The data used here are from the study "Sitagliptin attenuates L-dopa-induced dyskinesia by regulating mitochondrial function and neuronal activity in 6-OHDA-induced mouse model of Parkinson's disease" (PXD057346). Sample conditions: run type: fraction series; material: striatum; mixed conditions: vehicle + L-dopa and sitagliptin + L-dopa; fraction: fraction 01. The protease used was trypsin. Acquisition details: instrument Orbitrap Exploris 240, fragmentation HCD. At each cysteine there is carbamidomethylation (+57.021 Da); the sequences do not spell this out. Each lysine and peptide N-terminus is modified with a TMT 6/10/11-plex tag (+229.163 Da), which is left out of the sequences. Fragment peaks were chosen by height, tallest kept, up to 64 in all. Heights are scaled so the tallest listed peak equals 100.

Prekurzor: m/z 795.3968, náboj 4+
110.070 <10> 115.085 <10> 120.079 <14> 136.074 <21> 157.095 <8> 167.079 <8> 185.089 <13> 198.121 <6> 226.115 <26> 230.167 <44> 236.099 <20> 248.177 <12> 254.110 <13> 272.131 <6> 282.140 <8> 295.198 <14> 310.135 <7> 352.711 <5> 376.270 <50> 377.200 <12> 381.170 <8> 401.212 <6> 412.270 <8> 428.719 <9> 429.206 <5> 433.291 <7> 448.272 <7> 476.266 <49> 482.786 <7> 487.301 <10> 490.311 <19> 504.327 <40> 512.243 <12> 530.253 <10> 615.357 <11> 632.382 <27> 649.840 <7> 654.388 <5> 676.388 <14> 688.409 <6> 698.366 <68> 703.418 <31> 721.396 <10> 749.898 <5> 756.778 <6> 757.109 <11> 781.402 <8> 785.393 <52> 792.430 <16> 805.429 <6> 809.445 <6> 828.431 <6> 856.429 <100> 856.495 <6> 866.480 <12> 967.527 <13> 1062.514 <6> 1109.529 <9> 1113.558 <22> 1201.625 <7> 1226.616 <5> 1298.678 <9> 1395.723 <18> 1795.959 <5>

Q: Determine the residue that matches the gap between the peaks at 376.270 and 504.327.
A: The difference is 128.057, which corresponds to glutamine (Q), residue mass 128.059.

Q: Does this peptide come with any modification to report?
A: Yes, the peptide bears oxidation on M1.

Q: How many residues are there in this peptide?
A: 26 residues in total.

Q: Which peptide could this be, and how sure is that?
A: M[+15.9949]VPPDAPSSVSTGSPQPPSFTYAQQK
Est. probability: 0.99
Close rivals: none

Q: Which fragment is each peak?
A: {"376.270": "y1", "504.327": "y2", "632.382": "y3", "703.418": "y4", "866.480": "y5", "967.527": "y6", "1201.625": "y8", "1298.678": "y9", "649.840": "y9^2+", "1395.723": "y10", "698.366": "y10^2+", "1113.558": "y19^2+", "377.200": "b1", "476.266": "b2", "785.393": "b5", "856.429": "b6", "1226.616": "b10", "487.301": "y2-NH3", "615.357": "y3-NH3", "412.270": "b2-CH4SO", "721.396": "b5-CH4SO", "792.430": "b6-CH4SO", "1109.529": "b9-H2O", "448.272": "a2", "828.431": "a6", "157.095": "internal PS-CO", "167.079": "internal PS-H2O", "185.089": "internal PS", "198.121": "internal PQ-CO", "226.115": "internal PQ", "282.140": "internal PPS", "310.135": "internal PPD", "381.170": "internal PPDA", "429.206": "internal PPSF", "530.253": "internal PPSFT", "120.079": "Imm-F", "136.074": "Imm-Y", "230.167": "cleaved tag"}

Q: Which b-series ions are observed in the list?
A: b1, b2, b5, b6 and b10.

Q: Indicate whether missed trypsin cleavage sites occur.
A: None.

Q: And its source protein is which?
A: Zyxin (Zyx, Q62523), residues 287 to 312.

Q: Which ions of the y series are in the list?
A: y1, y2, y3, y4, y5, y6, y8, y9, y10 and y19.